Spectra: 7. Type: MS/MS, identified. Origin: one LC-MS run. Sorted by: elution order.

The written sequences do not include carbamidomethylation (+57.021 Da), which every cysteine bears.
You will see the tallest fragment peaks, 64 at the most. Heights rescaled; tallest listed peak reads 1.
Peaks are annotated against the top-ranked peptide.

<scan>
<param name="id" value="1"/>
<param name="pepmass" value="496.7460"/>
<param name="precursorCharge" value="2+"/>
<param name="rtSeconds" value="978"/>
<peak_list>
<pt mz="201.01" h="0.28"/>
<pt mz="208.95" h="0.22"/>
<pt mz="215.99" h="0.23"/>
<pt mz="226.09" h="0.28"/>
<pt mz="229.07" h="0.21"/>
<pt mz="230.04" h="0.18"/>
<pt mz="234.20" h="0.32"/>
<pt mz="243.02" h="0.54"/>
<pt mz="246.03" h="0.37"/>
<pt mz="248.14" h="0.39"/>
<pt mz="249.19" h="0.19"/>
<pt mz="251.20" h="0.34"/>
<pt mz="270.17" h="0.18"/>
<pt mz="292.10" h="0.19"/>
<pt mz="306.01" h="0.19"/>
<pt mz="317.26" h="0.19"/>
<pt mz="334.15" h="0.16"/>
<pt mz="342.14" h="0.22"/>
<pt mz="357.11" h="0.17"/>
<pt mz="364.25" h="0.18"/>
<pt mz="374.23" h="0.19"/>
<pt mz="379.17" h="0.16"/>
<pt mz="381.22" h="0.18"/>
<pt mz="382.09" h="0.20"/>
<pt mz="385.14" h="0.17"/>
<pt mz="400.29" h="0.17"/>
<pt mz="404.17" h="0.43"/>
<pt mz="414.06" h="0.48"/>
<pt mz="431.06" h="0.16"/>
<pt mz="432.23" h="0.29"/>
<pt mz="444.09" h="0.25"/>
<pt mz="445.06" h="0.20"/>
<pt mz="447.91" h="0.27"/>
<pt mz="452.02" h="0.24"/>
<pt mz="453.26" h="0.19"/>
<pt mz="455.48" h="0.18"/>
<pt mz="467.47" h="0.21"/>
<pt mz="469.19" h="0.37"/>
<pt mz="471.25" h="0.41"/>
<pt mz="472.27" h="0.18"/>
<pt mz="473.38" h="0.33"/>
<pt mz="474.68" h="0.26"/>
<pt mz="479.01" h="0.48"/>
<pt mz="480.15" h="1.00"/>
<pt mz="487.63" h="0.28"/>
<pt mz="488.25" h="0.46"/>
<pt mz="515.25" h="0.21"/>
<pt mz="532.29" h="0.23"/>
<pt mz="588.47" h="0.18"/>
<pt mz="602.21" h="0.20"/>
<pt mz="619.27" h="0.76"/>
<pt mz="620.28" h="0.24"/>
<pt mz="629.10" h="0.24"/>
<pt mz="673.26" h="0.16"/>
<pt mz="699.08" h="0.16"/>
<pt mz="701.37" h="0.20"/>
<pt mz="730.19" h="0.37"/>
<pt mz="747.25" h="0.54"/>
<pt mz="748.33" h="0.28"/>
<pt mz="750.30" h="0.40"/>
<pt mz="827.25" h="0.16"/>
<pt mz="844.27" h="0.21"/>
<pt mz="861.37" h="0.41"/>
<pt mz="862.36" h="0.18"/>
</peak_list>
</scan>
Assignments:
317.26: y3 +GLK
404.17: y4 +S
532.29: y5 +Q
619.27: y6 +S
747.25: y7 +Q
861.37: y8 +N
246.03: b2 +MN
515.25: y5-NH3
602.21: y6-NH3
229.07: b2-NH3
357.11: b3-NH3
444.09: b4-NH3
374.23: b3 or y7++
487.63: precursor-H2O++
620.28: y6 iso1
748.33: y7 iso1
862.36: y8 iso1
Peptide call: MNQSQSGLK
Match confidence: very high

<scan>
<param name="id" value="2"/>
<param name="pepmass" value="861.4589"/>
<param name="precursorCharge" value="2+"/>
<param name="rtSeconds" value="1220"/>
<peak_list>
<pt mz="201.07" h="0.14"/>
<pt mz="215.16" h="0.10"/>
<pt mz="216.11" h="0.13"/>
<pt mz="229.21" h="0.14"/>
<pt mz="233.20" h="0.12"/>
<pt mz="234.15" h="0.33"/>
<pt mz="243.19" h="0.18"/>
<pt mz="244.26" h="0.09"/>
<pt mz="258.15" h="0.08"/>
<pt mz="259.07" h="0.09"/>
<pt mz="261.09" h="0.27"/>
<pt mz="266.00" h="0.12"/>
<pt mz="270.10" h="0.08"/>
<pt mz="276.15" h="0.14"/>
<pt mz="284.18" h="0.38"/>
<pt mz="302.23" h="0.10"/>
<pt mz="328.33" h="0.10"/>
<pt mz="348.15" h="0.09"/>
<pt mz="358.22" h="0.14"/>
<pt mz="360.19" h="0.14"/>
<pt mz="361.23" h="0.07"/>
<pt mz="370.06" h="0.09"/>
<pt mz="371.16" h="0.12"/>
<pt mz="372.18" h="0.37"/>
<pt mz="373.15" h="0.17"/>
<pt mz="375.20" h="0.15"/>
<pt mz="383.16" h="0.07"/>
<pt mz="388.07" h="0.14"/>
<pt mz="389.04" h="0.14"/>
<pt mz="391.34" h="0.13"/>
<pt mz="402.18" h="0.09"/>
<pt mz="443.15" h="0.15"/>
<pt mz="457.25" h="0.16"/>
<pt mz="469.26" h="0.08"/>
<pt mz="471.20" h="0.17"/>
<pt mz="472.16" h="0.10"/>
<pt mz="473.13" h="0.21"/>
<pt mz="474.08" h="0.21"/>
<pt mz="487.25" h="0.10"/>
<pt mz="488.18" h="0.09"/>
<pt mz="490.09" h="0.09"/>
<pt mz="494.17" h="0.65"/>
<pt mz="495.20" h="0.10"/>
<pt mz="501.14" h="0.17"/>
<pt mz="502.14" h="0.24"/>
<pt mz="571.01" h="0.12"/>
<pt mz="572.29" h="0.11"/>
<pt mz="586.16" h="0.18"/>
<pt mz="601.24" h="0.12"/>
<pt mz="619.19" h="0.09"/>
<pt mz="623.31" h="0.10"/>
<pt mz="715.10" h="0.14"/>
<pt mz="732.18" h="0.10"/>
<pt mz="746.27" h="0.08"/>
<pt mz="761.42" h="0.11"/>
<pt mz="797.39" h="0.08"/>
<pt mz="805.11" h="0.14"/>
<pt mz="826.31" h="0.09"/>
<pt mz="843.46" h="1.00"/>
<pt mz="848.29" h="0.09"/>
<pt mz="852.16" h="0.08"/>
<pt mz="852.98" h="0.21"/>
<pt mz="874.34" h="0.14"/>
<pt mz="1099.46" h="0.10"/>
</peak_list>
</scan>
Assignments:
234.15: y2 +SK
494.17: y4 +PY
623.31: y5 +E
848.29: y7 +PK
761.42: y13++
805.11: y14++ +S
201.07: b2 +IS
302.23: b3 +T
874.34: b8
1099.46: b10 +PK
216.11: y2-H2O
284.18: b3-H2O
383.16: b4-H2O
495.20: y4 iso1
Peptide call: ISTVSTERPKEPYSK
Match confidence: very high

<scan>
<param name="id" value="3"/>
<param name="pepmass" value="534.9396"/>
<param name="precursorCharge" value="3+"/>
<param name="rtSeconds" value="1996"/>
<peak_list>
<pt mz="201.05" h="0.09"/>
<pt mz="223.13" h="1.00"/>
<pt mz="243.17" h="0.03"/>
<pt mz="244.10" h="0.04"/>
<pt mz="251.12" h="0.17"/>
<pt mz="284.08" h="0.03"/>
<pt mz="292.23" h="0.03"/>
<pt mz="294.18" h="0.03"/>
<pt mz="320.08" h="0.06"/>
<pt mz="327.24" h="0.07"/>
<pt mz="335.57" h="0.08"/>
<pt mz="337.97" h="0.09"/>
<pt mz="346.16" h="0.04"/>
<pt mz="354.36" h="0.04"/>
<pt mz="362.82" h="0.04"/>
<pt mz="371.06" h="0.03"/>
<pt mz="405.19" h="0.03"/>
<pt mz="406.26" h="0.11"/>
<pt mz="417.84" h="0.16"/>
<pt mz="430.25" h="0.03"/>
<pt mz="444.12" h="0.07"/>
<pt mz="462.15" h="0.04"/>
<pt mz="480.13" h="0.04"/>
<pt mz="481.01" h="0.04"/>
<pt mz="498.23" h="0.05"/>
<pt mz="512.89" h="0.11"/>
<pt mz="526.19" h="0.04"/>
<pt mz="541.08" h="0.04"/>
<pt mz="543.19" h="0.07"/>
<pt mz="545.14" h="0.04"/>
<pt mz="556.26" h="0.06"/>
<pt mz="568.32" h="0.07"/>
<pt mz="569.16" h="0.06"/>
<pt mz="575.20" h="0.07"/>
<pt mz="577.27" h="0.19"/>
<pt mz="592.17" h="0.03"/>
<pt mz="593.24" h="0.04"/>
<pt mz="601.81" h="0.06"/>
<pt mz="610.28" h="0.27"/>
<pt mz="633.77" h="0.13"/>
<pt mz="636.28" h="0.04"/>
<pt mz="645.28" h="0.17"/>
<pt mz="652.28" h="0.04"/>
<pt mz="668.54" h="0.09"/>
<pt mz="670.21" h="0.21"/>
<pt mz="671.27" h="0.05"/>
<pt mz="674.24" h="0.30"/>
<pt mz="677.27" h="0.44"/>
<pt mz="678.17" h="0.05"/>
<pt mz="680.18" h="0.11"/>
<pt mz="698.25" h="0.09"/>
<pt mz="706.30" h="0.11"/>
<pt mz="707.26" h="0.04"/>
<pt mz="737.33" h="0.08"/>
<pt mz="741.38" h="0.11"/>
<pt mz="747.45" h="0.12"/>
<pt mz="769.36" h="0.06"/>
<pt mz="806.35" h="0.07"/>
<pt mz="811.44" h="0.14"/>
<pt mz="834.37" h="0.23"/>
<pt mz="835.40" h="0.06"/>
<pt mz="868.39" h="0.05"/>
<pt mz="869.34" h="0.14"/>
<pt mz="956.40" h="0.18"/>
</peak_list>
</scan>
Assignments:
294.18: y2 +FK
680.18: y5 +EQE
737.33: y6 +G
834.37: y7 +P
417.84: y7++
556.26: b4
670.21: b5 +N
769.36: b6 +V
462.15: b8++ +PG
405.19: y3-H2O
652.28: b5-H2O
671.27: b5 iso1
835.40: y7 iso1
Peptide call: WRNVNVPGEQEFK
Match confidence: high

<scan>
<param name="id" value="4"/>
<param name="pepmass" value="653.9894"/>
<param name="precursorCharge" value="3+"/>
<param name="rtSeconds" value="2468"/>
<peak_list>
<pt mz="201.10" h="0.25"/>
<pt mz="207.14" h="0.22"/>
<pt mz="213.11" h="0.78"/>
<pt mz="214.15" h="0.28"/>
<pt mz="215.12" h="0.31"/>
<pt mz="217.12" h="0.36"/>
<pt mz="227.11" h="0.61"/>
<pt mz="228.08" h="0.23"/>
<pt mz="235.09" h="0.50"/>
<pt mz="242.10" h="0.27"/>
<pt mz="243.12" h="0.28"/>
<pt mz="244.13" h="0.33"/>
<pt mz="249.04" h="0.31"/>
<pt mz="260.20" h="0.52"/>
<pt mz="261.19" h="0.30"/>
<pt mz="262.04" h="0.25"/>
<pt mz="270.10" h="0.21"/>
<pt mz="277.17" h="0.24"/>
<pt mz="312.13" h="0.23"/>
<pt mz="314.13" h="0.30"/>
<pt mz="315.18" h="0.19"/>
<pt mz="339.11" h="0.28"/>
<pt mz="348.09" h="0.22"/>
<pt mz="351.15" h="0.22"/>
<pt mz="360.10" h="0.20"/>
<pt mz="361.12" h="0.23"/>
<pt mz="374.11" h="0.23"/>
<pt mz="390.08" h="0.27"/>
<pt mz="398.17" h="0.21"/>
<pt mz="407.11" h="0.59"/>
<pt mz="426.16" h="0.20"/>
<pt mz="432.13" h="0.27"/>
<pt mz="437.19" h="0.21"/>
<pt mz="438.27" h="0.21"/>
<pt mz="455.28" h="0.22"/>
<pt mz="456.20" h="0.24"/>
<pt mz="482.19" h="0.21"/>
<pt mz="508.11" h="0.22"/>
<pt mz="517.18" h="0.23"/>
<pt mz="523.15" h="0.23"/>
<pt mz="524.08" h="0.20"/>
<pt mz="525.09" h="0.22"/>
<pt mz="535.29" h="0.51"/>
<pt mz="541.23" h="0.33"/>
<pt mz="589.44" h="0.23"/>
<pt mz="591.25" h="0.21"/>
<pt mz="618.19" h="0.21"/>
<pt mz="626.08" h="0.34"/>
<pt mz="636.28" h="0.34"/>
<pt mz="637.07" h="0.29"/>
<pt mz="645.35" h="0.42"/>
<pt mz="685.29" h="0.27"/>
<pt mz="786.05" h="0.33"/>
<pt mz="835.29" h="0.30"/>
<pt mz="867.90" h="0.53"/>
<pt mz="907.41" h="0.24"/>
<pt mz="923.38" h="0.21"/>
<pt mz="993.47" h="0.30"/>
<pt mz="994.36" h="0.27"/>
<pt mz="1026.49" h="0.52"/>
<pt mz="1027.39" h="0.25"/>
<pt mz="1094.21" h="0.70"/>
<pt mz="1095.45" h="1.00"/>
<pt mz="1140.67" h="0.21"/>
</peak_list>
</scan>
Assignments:
407.11: y3 +PYK
535.29: y4 +K
1026.49: y9
685.29: y12++ +NDL
786.05: y14++ +AM
867.90: y15++ +Y
227.11: b2 +IL
907.41: b16++
517.18: y4-H2O
390.08: b3 or y3-NH3
1027.39: y9 iso1
Peptide call: ILYAMNDLGMTSDKPYK
Match confidence: high

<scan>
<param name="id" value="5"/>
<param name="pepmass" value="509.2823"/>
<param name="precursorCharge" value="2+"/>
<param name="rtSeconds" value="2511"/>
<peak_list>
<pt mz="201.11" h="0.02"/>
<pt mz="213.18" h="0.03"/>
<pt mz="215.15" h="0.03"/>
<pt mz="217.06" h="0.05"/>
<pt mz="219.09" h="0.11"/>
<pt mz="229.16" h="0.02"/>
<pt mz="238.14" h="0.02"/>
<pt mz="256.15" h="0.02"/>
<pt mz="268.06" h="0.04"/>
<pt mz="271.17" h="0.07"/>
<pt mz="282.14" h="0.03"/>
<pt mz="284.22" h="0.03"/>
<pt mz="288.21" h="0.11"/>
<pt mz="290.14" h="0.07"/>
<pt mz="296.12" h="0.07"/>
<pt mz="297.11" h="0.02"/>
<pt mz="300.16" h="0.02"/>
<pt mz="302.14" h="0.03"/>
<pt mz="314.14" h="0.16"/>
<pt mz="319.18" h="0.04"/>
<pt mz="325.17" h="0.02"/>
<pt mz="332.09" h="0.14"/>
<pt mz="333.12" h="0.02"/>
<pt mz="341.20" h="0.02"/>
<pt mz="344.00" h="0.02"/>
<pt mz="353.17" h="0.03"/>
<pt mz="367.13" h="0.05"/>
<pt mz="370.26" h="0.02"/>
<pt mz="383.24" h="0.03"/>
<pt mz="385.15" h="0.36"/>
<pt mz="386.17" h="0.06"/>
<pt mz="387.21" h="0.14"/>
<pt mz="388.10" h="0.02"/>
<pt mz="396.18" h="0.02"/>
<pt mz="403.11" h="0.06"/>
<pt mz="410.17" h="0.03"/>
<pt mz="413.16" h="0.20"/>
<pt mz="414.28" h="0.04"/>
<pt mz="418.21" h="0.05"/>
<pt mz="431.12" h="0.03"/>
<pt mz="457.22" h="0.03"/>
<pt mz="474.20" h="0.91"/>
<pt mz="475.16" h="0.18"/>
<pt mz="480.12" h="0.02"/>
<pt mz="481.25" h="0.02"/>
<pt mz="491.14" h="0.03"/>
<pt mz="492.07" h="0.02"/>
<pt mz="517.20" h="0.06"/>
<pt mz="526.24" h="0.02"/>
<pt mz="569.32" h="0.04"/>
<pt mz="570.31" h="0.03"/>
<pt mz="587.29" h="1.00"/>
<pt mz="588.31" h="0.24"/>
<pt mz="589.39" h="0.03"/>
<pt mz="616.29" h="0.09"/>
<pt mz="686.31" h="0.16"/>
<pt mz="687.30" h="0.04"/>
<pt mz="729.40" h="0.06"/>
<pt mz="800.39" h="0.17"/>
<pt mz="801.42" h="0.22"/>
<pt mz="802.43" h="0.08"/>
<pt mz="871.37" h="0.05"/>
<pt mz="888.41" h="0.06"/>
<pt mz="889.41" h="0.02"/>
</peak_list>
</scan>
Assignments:
288.21: y2 +LR
387.21: y3 +V
474.20: y4 +S
587.29: y5 +L
686.31: y6 +V
801.42: y7 +D
888.41: y8 +S
217.06: b2 +ES
332.09: b3 +D
431.12: b4 +V
271.17: y2-NH3
457.22: y4-NH3
569.32: y5-H2O
871.37: y8-NH3
314.14: b3-H2O
413.16: b4-H2O
526.24: b5-H2O
403.11: a4
388.10: y3 iso1
414.28: b4-H2O iso1
475.16: y4 iso1
588.31: y5 iso1
687.30: y6 iso1
802.43: y7 iso1
889.41: y8 iso1
Peptide call: ESDVLSVLR
Match confidence: very high

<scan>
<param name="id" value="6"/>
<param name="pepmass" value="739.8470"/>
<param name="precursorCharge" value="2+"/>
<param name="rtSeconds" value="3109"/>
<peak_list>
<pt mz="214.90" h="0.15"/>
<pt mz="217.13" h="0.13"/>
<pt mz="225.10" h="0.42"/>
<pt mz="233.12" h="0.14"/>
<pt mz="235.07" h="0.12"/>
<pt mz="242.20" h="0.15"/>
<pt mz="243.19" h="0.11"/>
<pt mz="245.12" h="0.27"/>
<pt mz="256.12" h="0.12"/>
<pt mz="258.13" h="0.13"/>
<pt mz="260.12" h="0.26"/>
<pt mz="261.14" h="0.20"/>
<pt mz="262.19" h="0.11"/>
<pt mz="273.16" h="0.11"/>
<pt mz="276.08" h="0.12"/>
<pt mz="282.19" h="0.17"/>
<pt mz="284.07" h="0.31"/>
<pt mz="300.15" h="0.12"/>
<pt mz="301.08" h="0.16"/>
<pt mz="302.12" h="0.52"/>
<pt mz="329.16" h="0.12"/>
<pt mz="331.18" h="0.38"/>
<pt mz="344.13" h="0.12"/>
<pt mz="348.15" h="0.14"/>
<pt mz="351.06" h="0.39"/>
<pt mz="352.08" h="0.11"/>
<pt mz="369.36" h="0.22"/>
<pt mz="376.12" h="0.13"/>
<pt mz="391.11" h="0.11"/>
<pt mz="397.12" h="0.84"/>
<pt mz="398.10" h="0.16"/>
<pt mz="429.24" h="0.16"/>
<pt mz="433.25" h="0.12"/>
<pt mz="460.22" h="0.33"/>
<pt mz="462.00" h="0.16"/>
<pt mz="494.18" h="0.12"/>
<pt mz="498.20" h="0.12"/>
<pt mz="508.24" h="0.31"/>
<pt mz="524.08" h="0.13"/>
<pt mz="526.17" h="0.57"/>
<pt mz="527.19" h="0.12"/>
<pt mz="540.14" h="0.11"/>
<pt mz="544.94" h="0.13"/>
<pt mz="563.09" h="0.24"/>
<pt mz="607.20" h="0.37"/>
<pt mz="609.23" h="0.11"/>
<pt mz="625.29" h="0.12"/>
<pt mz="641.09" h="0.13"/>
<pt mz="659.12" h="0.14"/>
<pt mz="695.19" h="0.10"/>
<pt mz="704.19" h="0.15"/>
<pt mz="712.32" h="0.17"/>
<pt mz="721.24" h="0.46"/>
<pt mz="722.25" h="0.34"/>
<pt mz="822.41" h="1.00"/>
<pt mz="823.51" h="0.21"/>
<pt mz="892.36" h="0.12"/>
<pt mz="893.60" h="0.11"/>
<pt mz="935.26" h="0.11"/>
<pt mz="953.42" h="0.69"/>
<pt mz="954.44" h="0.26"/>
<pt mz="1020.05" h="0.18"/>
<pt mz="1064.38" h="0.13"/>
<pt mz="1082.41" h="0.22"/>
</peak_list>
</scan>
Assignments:
260.12: y2 +LK
331.18: y3 +A
460.22: y4 +E
607.20: y5 +F
721.24: y6 +N
822.41: y7 +T
953.42: y8 +M
1082.41: y9 +E
225.10: b2 +(pyro)-QI
282.19: b3 +G
397.12: b4 +D
526.17: b5 +E
242.20: y2-H2O
508.24: b5-H2O
498.20: a5
398.10: b4 iso1
527.19: b5 iso1
823.51: y7 iso1
954.44: y8 iso1
Peptide call: (pyro)-QIGDEMTNFEALK
Match confidence: very high

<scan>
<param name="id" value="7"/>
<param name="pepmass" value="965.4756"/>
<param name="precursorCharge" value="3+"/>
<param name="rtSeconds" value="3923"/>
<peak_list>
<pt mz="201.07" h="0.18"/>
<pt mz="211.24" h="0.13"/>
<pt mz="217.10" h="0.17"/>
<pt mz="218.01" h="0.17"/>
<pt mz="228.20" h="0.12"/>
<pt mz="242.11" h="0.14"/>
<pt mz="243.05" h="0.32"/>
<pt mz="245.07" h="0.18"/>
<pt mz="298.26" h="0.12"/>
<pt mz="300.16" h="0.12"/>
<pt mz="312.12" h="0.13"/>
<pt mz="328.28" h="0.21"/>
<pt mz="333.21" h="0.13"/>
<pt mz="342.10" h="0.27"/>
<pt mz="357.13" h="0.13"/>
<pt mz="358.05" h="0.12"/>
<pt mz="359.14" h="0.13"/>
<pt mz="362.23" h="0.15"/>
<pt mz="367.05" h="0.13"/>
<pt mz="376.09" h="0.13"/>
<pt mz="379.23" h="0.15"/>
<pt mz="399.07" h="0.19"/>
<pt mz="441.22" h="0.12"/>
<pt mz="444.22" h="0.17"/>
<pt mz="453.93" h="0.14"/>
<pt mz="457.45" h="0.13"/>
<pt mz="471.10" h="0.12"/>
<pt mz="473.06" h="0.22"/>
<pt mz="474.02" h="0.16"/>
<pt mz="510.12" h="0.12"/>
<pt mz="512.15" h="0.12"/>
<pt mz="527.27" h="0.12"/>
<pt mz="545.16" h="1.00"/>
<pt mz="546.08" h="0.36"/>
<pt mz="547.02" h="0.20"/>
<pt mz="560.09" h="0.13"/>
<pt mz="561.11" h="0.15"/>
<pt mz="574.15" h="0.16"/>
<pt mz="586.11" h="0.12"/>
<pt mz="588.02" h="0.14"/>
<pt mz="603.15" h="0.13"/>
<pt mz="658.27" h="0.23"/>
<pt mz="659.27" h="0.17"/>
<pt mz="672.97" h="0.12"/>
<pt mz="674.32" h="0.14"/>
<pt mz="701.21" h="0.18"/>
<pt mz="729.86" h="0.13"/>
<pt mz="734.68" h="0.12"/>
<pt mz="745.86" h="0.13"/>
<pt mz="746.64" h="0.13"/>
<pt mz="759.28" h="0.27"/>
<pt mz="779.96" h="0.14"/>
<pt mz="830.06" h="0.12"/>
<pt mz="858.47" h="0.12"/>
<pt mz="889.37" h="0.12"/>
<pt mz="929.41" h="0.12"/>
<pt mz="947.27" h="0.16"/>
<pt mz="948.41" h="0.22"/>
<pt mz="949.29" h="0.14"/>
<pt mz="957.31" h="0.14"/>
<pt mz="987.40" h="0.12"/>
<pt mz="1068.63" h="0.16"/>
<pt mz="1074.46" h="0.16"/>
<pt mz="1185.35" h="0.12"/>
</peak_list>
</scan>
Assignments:
333.21: y3 +DAK
545.16: y5 +PD
658.27: y6 +L
759.28: y7 +T
858.47: y8 +V
987.40: y9 +E
1074.46: y10 +S
243.05: b3 +NAG
342.10: b4 +V
471.10: b5 +E
947.27: b9
1068.63: b20++
201.07: y2-NH3
929.41: b9-H2O
546.08: y5 iso1
Peptide call: NAGVEEFTVAELTM(ox)LAQSEVTLPDDAK
Match confidence: high

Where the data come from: Taxon: Bacillus subtilis subsp. subtilis NCIB 3610 = ATCC 6051 = DSM 10. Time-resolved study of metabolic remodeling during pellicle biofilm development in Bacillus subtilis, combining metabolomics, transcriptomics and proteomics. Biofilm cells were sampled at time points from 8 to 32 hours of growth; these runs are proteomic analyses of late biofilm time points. Experimental condition: strain: NCIB 3610; material: pellicle biofilm cells; time: 32 h. The protease used was trypsin. How were the ions fragmented? By HCD. Low-resolution MS/MS; allow 0.5 m/z on fragment masses.